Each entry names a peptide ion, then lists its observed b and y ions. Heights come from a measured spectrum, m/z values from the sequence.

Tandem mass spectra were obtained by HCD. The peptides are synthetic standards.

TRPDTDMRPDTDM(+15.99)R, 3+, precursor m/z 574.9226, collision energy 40
mass=175.119;height=31 y1
mass=258.156;height=100 b2
mass=322.154;height=31 y2
mass=470.236;height=22 b4
mass=487.230;height=63 b8²⁺
mass=519.229;height=19 y8²⁺
mass=593.269;height=8 b10²⁺
mass=686.310;height=68 b6
mass=701.307;height=42 b12²⁺
mass=733.306;height=7 y12²⁺

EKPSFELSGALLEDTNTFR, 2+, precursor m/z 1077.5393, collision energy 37
mass=175.119;height=34 y1
mass=258.145;height=20 b2
mass=322.187;height=10 y2
mass=537.278;height=8 y4
mass=638.326;height=100 y5
mass=718.341;height=7 b6
mass=753.353;height=30 y6
mass=882.395;height=33 y7
mass=995.479;height=34 y8
mass=1108.563;height=32 y9
mass=1179.600;height=24 y10
mass=1236.622;height=57 y11
mass=1323.654;height=88 y12
mass=1436.738;height=47 y13
mass=1565.781;height=22 y14
mass=1712.849;height=12 y15
mass=1799.881;height=7 y16
mass=1896.934;height=10 y17

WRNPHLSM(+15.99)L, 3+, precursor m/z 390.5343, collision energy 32
mass=132.102;height=28 y1
mass=343.188;height=20 b2
mass=346.175;height=99 b5²⁺
mass=402.717;height=49 b6²⁺
mass=446.233;height=100 b7²⁺
mass=457.231;height=52 b3
mass=479.253;height=7 y4
mass=492.258;height=4 y8²⁺
mass=519.751;height=5 b8²⁺
mass=554.283;height=19 b4
mass=691.342;height=75 b5

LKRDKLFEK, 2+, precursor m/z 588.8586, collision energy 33
mass=147.113;height=95 y1
mass=276.155;height=64 y2
mass=377.750;height=7 b6²⁺
mass=398.287;height=14 b3
mass=423.224;height=41 y3
mass=451.285;height=52 b7²⁺
mass=513.314;height=42 b4
mass=515.806;height=97 b8²⁺
mass=536.308;height=15 y4
mass=641.409;height=38 b5
mass=664.403;height=15 y5
mass=754.493;height=70 b6
mass=779.430;height=13 y6
mass=901.562;height=88 b7
mass=935.531;height=15 y7
mass=1030.604;height=100 b8

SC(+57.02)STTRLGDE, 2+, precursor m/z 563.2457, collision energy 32
mass=148.060;height=9 y1
mass=248.070;height=29 b2
mass=263.087;height=6 y2
mass=320.109;height=2 y3
mass=335.102;height=3 b3
mass=347.153;height=1 b6²⁺
mass=396.198;height=1 y7²⁺
mass=433.193;height=3 y4
mass=489.719;height=1 b9²⁺
mass=519.730;height=3 y9²⁺
mass=589.294;height=5 y5
mass=690.342;height=16 y6
mass=693.298;height=6 b6
mass=791.389;height=24 y7
mass=806.383;height=3 b7
mass=863.404;height=3 b8
mass=878.421;height=100 y8
mass=978.431;height=3 b9
mass=1038.452;height=1 y9

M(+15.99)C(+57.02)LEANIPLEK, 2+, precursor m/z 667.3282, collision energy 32
mass=147.113;height=5 y1
mass=276.155;height=12 y2
mass=308.073;height=36 b2
mass=357.213;height=1 y6²⁺
mass=389.239;height=5 y3
mass=421.157;height=24 b3
mass=486.292;height=100 y4
mass=513.795;height=1 y9²⁺
mass=550.200;height=6 b4
mass=593.810;height=1 y10²⁺
mass=599.376;height=7 y5
mass=621.237;height=2 b5
mass=713.419;height=8 y6
mass=735.280;height=4 b6
mass=784.456;height=16 y7
mass=848.364;height=5 b7
mass=913.499;height=21 y8
mass=945.417;height=1 b8
mass=1026.583;height=13 y9
mass=1186.614;height=3 y10

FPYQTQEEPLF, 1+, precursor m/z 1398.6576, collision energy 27
mass=245.128;height=2 b2
mass=279.170;height=2 y2
mass=376.223;height=14 y3
mass=408.192;height=3 b3
mass=505.266;height=4 y4
mass=536.250;height=15 b4
mass=634.308;height=1 y5
mass=637.298;height=12 b5
mass=762.367;height=2 y6
mass=765.357;height=18 b6
mass=863.415;height=3 y7
mass=894.399;height=33 b7
mass=991.473;height=2 y8
mass=1023.442;height=100 b8
mass=1120.495;height=4 b9
mass=1233.579;height=19 b10
mass=1251.589;height=3 y10

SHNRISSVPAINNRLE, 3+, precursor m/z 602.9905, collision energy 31
mass=148.060;height=4 y1
mass=225.098;height=9 b2
mass=248.125;height=2 b4²⁺
mass=261.145;height=1 y2
mass=304.667;height=3 b5²⁺
mass=348.183;height=9 b6²⁺
mass=379.711;height=1 y6²⁺
mass=391.699;height=41 b7²⁺
mass=417.246;height=2 y3
mass=441.233;height=31 b8²⁺
mass=463.756;height=100 y8²⁺
mass=489.759;height=10 b9²⁺
mass=495.242;height=2 b4
mass=513.291;height=2 y9²⁺
mass=525.278;height=13 b10²⁺
mass=531.289;height=8 y4
mass=581.820;height=2 b11²⁺
mass=608.326;height=1 b5
mass=645.331;height=33 y5
mass=695.358;height=2 b6
mass=734.915;height=1 y13²⁺
mass=758.416;height=29 y6
mass=773.914;height=1 b14²⁺
mass=782.390;height=13 b7
mass=791.937;height=10 y14²⁺
mass=829.453;height=28 y7
mass=830.456;height=11 b15²⁺
mass=881.459;height=54 b8
mass=926.505;height=76 y8
mass=1025.574;height=1 y9
mass=1049.549;height=5 b10
mass=1199.638;height=1 y11

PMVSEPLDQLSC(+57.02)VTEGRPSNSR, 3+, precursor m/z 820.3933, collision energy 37
mass=175.119;height=19 y1
mass=229.101;height=95 b2
mass=262.151;height=5 y2
mass=328.169;height=19 b3
mass=387.204;height=8 y7²⁺
mass=415.201;height=8 b4
mass=544.244;height=4 b5
mass=551.784;height=3 y10²⁺
mass=560.279;height=44 y5
mass=631.799;height=4 y11²⁺
mass=675.315;height=12 y12²⁺
mass=731.857;height=12 y13²⁺
mass=773.401;height=14 y7
mass=795.886;height=76 y14²⁺
mass=853.400;height=18 y15²⁺
mass=909.942;height=6 y16²⁺
mass=950.451;height=8 b17²⁺
mass=958.468;height=100 y17²⁺
mass=1003.492;height=3 y9
mass=1022.989;height=4 y18²⁺
mass=1066.505;height=32 y19²⁺
mass=1102.560;height=3 y10
mass=1116.040;height=23 y20²⁺
mass=1181.560;height=7 y21²⁺
mass=1349.623;height=3 y12

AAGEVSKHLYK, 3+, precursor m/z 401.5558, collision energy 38
mass=143.081;height=82 b2
mass=147.113;height=100 y1
mass=200.103;height=8 b3
mass=310.176;height=95 y2
mass=329.146;height=2 b4
mass=388.227;height=13 y6²⁺
mass=423.260;height=37 y3
mass=437.761;height=14 y7²⁺
mass=530.793;height=12 y9²⁺
mass=560.319;height=73 y4
mass=688.414;height=23 y5
mass=775.446;height=78 y6
mass=874.515;height=29 y7

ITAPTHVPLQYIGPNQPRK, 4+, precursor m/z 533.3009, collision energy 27
mass=147.113;height=5 y1
mass=215.139;height=36 b2
mass=311.171;height=7 b6²⁺
mass=370.214;height=13 y6²⁺
mass=398.725;height=22 y7²⁺
mass=400.267;height=4 y3
mass=455.267;height=19 y8²⁺
mass=470.933;height=17 y12³⁺
mass=536.799;height=19 y9²⁺
mass=549.642;height=6 y14³⁺
mass=600.828;height=15 y10²⁺
mass=611.335;height=5 b11²⁺
mass=615.676;height=81 y16³⁺
mass=621.336;height=5 b6
mass=639.355;height=100 y17³⁺
mass=673.037;height=65 y18³⁺
mass=705.896;height=65 y12²⁺
mass=739.421;height=23 y6
mass=755.430;height=17 y13²⁺
mass=796.442;height=61 y7
mass=909.526;height=11 y8
mass=923.010;height=6 y16²⁺
mass=1072.590;height=6 y9

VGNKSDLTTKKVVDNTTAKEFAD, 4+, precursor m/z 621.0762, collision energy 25
mass=134.045;height=100 y1
mass=157.097;height=7 b2
mass=205.082;height=37 y2
mass=271.140;height=4 b3
mass=340.666;height=3 y6²⁺
mass=352.150;height=5 y3
mass=357.693;height=3 b7²⁺
mass=391.190;height=12 y7²⁺
mass=399.235;height=5 b4
mass=408.217;height=3 b8²⁺
mass=441.714;height=6 y8²⁺
mass=495.947;height=23 b14³⁺
mass=533.962;height=5 b15³⁺
mass=567.644;height=41 b16³⁺
mass=586.835;height=6 b11²⁺
mass=589.976;height=19 y16³⁺
mass=601.294;height=49 b6
mass=609.288;height=31 y5
mass=627.670;height=30 y17³⁺
mass=636.370;height=10 b12²⁺
mass=667.704;height=9 b19³⁺
mass=680.325;height=93 y6
mass=685.904;height=20 b13²⁺
mass=710.718;height=17 b20³⁺
mass=714.378;height=14 b7
mass=719.365;height=4 y13²⁺
mass=743.417;height=29 b14²⁺
mass=759.741;height=44 b21³⁺
mass=775.736;height=5 y21³⁺
mass=781.373;height=79 y7
mass=783.412;height=81 y14²⁺
mass=783.420;height=81 b22³⁺
mass=794.743;height=12 y22³⁺
mass=800.439;height=23 b15²⁺
mass=815.426;height=8 b8
mass=833.936;height=6 y15²⁺
mass=850.963;height=17 b16²⁺
mass=882.420;height=15 y8
mass=884.460;height=5 y16²⁺
mass=916.473;height=5 b9
mass=937.005;height=16 b18²⁺

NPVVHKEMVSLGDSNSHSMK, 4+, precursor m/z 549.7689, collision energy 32
mass=147.113;height=32 y1
mass=212.103;height=15 b2
mass=278.153;height=9 y2
mass=295.142;height=7 y5²⁺
mass=311.171;height=13 b3
mass=365.185;height=32 y3
mass=395.679;height=40 y7²⁺
mass=453.193;height=14 y8²⁺
mass=468.242;height=8 b8²⁺
mass=481.703;height=86 y9²⁺
mass=502.244;height=19 y4
mass=517.776;height=6 b9²⁺
mass=538.245;height=47 y10²⁺
mass=550.592;height=8 y15³⁺
mass=581.761;height=76 y11²⁺
mass=589.276;height=31 y5
mass=596.279;height=30 y16³⁺
mass=629.301;height=32 y17³⁺
mass=631.296;height=20 y12²⁺
mass=646.345;height=13 b12²⁺
mass=662.324;height=21 y18³⁺
mass=694.675;height=10 y19³⁺
mass=696.816;height=9 y13²⁺
mass=703.319;height=22 y6
mass=761.337;height=7 y14²⁺
mass=790.351;height=31 y7
mass=804.396;height=5 b15²⁺
mass=825.385;height=17 y15²⁺
mass=893.914;height=6 y16²⁺
mass=905.378;height=18 y8
mass=962.400;height=100 y9
mass=1075.484;height=12 y10
mass=1162.516;height=17 y11